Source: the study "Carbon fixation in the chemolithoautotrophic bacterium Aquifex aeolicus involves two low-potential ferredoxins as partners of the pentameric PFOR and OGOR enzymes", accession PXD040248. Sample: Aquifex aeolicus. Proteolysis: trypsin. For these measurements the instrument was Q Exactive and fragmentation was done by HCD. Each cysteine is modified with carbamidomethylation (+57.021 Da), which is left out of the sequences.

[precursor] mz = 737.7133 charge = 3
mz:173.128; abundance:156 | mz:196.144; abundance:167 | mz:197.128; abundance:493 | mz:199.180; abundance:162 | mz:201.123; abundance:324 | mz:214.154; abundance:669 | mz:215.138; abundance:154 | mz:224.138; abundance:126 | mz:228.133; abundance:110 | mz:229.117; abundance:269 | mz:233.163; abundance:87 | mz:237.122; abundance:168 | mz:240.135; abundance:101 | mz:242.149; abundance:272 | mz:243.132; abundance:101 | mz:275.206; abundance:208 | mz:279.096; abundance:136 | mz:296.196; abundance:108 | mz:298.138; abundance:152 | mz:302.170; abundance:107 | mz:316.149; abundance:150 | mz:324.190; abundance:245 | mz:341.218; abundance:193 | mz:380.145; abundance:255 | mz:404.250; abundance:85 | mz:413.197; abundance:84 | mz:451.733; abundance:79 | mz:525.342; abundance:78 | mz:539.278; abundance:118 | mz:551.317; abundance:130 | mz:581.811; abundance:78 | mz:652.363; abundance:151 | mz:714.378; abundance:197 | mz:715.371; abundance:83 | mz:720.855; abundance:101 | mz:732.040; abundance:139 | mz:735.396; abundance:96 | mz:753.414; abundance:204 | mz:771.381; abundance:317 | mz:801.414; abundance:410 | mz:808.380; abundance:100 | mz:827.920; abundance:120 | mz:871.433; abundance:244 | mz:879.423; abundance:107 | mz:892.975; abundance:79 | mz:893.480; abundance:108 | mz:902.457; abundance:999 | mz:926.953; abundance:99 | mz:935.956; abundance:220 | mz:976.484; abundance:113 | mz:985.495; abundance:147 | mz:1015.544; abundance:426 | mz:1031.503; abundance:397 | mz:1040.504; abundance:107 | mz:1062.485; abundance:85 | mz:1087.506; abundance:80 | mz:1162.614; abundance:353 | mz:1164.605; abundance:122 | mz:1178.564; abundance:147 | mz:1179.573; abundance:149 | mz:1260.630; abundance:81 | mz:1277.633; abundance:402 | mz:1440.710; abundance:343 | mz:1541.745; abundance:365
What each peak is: 275.206 = y2 +KK; 404.250 = y3 +E; 551.317 = y4 +F; 714.378 = y5 +Y; 801.414 = y6 +S; 902.457 = y7 +T; 451.733 = y7++; 1015.544 = y8 +L; 1162.614 = y9 +F; 581.811 = y9++; 1277.633 = y10 +D; 1440.710 = y11 +Y; 720.855 = y11++; 1541.745 = y12 +T; 771.381 = y12++; 827.920 = y13++ +I; 871.433 = y14++ +S; 935.956 = y15++ +E; 985.495 = y16++ +V; 242.149 = b2 +QI; 341.218 = b3 +V; 1260.630 = y10-NH3; 926.953 = y15-H2O++; 976.484 = y16-H2O++; 224.138 = b2-H2O; 324.190 = b3-NH3; 539.278 = b5-H2O; 652.363 = b6-H2O; 753.414 = b7-H2O; 1031.503 = b9-H2O; 1178.564 = b10-H2O; 1179.573 = b10-NH3; 214.154 = a2; 732.040 = precursor-NH3+++; 173.128 = int SI-CO; 197.128 = int IT-H2O; 201.123 = int SI; 215.138 = int IT; 229.117 = int VE; 279.096 = int YD; 298.138 = int VES-H2O; 302.170 = int SIT; 316.149 = int VES; 380.145 = int TYD
Best candidate: QIVESITYDFLTSYFEKK
Confidence: 99%
Could also be: none
Mods: none
Formula: C104H155N21O32
Calculated monoisotopic mass: 2210.1147 Da
Backbone bonds with an ion: 15 of 17
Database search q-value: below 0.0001
Protein: Type 2 topoisomerase subunit B (gyrB, O67137)
Protein positions: 352-369
Observed mass: 2210.118 Da
Order not shown by the fragments: Q1-I2